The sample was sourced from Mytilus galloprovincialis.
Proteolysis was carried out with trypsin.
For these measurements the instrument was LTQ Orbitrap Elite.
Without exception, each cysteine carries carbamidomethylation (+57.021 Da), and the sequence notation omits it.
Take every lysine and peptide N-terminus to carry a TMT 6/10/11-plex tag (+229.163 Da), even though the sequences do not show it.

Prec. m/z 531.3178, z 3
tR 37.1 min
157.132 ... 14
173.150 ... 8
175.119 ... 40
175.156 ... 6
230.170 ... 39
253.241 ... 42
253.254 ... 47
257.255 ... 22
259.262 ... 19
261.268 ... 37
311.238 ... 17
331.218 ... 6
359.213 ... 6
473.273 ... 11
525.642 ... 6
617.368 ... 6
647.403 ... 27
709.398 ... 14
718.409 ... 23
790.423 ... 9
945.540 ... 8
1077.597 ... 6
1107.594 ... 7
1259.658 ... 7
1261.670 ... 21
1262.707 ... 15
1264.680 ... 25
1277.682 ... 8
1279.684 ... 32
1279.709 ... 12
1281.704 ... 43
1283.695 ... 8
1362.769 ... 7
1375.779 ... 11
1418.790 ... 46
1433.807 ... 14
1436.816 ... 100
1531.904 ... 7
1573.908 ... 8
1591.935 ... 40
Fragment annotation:
precursor: 1591.935
y1: 175.119
intact tag: 230.170
y3: 647.403
b5^2: 473.273
b5: 945.540
b1: 359.213
a1: 331.218
y7^2: 617.368
precursor-NH3^3: 525.642
Likeliest peptide: EGKGDKDR (prob. 90%)
Mods: only the fixed ones
Formula: C59[13C]12H121N16[15N]3O21
Intensity explained: 23%
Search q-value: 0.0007
Protein: Uncharacterized protein (MGAL_10B055462, A0A8B6GZE3)
Protein positions: 468-475
Precursor neutral mass: 1590.932 Da